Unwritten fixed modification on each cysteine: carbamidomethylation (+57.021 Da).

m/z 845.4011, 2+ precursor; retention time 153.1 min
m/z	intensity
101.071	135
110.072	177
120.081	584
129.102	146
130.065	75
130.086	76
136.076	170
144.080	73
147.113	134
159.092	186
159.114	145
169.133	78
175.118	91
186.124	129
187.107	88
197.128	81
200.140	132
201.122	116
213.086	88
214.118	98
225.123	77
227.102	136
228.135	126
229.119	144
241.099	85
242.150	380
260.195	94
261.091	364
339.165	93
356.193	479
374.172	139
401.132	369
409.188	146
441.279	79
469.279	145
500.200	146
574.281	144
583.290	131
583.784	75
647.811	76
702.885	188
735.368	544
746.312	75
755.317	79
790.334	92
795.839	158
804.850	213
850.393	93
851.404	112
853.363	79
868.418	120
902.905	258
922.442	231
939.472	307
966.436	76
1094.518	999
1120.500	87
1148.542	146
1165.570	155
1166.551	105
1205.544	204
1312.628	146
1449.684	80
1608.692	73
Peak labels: no assignments
Leading candidate: no reliable match

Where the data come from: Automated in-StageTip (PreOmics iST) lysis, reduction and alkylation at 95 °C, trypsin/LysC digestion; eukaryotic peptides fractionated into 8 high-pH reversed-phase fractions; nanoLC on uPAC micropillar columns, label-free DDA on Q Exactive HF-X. The sample: organism: Gallus gallus; fraction: high-pH fraction 7. Proteins were digested with trypsin. Fragmentation = HCD.